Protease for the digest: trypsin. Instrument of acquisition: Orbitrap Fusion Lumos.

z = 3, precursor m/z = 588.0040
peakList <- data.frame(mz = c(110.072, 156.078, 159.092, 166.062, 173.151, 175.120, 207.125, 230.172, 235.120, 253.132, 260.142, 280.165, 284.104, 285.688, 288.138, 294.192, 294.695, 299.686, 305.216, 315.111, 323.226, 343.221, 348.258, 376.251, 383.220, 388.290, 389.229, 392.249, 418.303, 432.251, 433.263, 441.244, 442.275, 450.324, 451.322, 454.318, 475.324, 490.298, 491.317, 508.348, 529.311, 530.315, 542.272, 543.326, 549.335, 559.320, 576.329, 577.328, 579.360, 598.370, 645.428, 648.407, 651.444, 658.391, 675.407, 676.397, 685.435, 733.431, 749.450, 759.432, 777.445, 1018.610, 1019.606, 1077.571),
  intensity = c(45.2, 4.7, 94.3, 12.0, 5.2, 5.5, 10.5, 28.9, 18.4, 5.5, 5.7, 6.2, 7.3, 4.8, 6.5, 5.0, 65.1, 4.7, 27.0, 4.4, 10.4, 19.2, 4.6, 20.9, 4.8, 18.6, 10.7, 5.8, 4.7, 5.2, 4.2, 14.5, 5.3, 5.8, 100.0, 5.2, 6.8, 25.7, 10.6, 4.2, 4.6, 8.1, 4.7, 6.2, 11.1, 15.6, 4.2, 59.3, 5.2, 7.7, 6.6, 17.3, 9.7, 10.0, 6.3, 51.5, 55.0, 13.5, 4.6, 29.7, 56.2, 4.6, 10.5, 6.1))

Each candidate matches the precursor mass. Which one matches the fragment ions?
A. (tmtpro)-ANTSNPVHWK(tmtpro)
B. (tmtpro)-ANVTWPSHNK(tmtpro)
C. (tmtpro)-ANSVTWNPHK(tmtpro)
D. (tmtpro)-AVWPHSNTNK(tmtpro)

The answer is (tmtpro)-ANSVTWNPHK(tmtpro), option C. Matched b and y ion counts: 3 for A, 3 for B, 10 for C and 3 for D.

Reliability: 99%
Peak assignments: y1 (451.322), imm(W) (159.092), y2^2 (294.695), b3 (577.328), b5 (777.445), y3 (685.435), b4 (676.397), imm(H) (110.072), b5-18 (759.432), cleaved tag (305.216), b2 (490.298), b1 (376.251), y3^2 (343.221), internal PH (235.120), a4 (648.407), b3-18 (559.320), a3 (549.335), internal PH-28 (207.125), b4-18 (658.391), internal TW (288.138), b7 (1077.571), internal TW-28 (260.142), a1 (348.258), a5 (749.450)